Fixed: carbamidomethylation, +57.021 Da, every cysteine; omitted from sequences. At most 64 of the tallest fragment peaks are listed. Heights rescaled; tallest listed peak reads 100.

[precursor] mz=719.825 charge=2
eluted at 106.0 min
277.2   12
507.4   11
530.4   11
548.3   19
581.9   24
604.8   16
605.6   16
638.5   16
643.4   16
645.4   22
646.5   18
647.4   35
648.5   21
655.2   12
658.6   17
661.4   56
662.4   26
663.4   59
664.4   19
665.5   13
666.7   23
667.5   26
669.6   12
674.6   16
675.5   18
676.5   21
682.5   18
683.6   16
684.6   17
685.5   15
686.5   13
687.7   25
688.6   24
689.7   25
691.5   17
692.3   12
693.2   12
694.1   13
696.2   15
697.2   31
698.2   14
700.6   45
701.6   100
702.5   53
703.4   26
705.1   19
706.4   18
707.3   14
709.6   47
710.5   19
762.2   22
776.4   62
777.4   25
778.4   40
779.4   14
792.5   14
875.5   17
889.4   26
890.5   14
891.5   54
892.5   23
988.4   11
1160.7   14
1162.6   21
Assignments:
b2	277.2
b5-H2O	530.4
b5	548.3
y10^2	581.9
b6-H2O	643.4
b6	661.4
b6 13C	662.4
y5	663.4
y5 13C	664.4
b7	776.4
b7 13C	777.4
y6	778.4
y6 13C	779.4
y7	891.5
y7 13C	892.5
y10	1162.6
ID: FEDGVLDPDYP[Oxidation]R (65%) / FEDGVLDP[Oxidation]DYPR (5%)
The doubt is over which residue is modified.
Neutral mass: 1437.635 Da

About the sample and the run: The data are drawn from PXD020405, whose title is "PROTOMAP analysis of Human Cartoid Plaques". The specimen is from Homo sapiens. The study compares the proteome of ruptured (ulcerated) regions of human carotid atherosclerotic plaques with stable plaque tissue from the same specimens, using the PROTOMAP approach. Protein digestion was performed with trypsin. Fragmentation was done with CID. The fragment scans are low resolution (about ±0.5 m/z).